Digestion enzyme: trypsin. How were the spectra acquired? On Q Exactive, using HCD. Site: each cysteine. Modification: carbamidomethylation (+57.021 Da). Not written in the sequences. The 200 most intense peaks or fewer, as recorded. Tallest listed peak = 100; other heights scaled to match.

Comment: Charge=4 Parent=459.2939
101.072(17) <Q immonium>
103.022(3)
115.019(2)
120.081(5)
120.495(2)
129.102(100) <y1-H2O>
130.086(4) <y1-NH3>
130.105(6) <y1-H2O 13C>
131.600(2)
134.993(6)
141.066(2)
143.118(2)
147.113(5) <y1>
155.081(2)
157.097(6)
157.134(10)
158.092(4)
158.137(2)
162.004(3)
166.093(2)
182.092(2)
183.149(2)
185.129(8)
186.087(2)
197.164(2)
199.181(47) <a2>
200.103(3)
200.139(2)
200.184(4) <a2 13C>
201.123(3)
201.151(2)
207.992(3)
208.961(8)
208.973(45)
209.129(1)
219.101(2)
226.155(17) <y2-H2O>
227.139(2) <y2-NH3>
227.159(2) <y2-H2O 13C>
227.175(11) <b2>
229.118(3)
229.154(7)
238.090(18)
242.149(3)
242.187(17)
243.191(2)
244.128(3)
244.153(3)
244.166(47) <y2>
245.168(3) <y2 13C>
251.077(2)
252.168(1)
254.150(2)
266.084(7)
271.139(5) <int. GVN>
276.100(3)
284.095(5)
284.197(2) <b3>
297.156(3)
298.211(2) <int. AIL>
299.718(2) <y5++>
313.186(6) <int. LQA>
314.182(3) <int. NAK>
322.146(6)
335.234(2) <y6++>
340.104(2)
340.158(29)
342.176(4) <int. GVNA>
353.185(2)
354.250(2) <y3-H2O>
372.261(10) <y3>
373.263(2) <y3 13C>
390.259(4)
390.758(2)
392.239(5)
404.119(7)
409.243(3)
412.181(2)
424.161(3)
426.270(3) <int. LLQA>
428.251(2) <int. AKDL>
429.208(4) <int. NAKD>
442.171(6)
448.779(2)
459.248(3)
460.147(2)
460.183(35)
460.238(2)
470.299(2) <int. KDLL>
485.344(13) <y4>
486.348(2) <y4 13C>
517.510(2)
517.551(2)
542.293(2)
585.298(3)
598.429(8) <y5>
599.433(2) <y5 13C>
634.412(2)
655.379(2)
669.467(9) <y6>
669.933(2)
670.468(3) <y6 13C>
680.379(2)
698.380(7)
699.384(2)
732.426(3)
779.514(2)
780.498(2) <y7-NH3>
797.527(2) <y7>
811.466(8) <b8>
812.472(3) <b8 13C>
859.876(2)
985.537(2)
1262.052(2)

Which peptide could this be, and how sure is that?
LLGVNAKDLLQAILKPK
Posterior probability: 0.99

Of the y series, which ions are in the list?
y1, y2, y3, y4, y5, y6 and y7.

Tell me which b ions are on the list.
b2, b3 and b8.

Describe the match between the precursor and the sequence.
Theoretical m/z = 459.2936, thus error = +0.7 ppm.

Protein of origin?
Paramyosin (A0A1I8H0I2), residues 436 to 452; number of other genes with the same peptide: 16.